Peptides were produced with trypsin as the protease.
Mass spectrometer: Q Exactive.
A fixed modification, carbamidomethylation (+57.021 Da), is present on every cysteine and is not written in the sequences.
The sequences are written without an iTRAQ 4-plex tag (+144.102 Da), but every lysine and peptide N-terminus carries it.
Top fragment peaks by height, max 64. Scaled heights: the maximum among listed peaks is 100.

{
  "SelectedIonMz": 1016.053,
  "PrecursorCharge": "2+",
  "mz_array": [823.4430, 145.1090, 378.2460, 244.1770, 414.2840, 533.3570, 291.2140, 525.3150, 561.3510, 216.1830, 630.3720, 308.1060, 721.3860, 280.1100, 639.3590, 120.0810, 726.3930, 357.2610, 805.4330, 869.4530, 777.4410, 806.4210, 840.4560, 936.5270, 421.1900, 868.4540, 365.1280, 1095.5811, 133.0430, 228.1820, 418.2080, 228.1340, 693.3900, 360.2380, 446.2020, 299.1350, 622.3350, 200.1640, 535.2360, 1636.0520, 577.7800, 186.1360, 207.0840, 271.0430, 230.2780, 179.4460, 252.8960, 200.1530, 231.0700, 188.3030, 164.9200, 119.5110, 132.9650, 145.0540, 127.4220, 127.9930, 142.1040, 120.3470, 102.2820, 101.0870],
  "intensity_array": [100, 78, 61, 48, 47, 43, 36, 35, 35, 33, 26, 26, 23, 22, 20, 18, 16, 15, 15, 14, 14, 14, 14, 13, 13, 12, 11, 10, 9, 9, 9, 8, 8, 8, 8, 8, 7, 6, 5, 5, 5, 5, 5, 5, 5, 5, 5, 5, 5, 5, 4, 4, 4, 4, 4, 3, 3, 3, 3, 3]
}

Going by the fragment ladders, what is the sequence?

The precursor ion (m/z 1016.053, charge 2+) has a neutral mass of 2030.091 Da.

Take water plus a proton (19.018) as the start and read the y series from the C-terminus:
y1 291.2140: +272.1962 = K(+144.10)
y2 378.2460: +87.0320 = S
y3 525.3150: +147.0690 = F
y4 639.3590: +114.0440 = N
y5 726.3930: +87.0340 = S
y6 823.4430: +97.0500 = P
y7 936.5270: +113.0840 = L/I
Between the last y ion and the whole peptide (MH+): 1094.57 = a gap, not read here

For the b series, read from the N-terminus and start from a proton (1.007):
b1 244.1770: +243.1697 = V with the terminal +144.10
b2 357.2610: +113.0840 = L/I
b3 414.2840: +57.0230 = G
b4 561.3510: +147.0670 = F
b5 721.3860: +160.0350 = C(+57.02)
b6 868.4540: +147.0680 = F
b8 1095.5811: +227.1271 = a gap, perhaps A + R, or L/I + N, or Q + V

Partial sequence: VLGFCF<gap 227.1271>LPSNFSK. Each L may be isoleucine.

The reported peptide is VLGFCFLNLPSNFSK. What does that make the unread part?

- LN: calculated 227.127, observed 227.1271
Its calculated mass is 2030.090 Da, and the precursor gives 2030.091.

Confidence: 99%
Interpreted peaks:
823.44: y(6)
145.11: intact tag
378.25: y(2)
244.18: b(1)
414.28: b(3)
533.36: a(4)
291.21: y(1)
525.32: y(3)
561.35: b(4)
216.18: a(1)
308.11: int FC
721.39: b(5)
280.11: int FC-CO
639.36: y(4)
120.08: imm F
726.39: y(5)
357.26: b(2)
805.43: y(6)-H2O
806.42: y(6)-NH3
840.46: a(6)
936.53: y(7)
421.19: int CFL
868.45: b(6)
365.13: int GFC
1095.58: b(8)
133.04: imm C(cam)
228.13: int LN
693.39: a(5)
360.24: y(2)-H2O
446.20: int PSNF
299.14: int PSN
622.34: y(4)-NH3
535.24: int CFLN